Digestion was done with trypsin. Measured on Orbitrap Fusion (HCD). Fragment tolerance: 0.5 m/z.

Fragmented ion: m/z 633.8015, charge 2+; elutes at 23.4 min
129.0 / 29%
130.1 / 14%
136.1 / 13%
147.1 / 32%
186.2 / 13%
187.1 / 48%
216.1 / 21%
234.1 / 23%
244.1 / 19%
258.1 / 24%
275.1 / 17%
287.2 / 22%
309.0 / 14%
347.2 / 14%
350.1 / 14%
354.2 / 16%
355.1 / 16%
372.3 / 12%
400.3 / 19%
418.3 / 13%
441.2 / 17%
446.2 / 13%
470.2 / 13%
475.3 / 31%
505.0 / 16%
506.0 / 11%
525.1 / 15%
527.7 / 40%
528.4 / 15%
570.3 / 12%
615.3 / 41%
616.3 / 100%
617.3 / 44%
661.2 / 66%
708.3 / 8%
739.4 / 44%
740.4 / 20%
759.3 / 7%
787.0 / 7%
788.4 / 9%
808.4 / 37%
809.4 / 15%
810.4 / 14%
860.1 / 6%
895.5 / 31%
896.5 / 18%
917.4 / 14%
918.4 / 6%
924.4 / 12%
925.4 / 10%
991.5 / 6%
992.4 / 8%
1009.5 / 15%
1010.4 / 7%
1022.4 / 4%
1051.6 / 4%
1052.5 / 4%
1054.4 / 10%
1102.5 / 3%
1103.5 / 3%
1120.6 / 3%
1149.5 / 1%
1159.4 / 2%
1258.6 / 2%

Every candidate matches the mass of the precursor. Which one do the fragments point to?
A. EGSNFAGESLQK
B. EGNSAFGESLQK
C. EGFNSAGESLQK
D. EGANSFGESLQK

It's D: EGANSFGESLQK. b and y ions matched: 7 for A, 8 for B, 7 for C and 13 for D.

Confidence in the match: confident
Peak assignments: 661.2: y6; 187.1: b2; 808.4: y7; 147.1: y1; 895.5: y8; 475.3: y4; 129.0: y1-H2O; 258.1: b3; 896.5: y8+i; 275.1: y2; 441.2: b5-H2O; 354.2: b4-H2O; 809.4: y7+i; 1009.5: y9; 372.3: b4; 992.4: b10; 1010.4: y9+i; 991.5: y9-H2O; 1103.5: b11-NH3; 1102.5: b11-H2O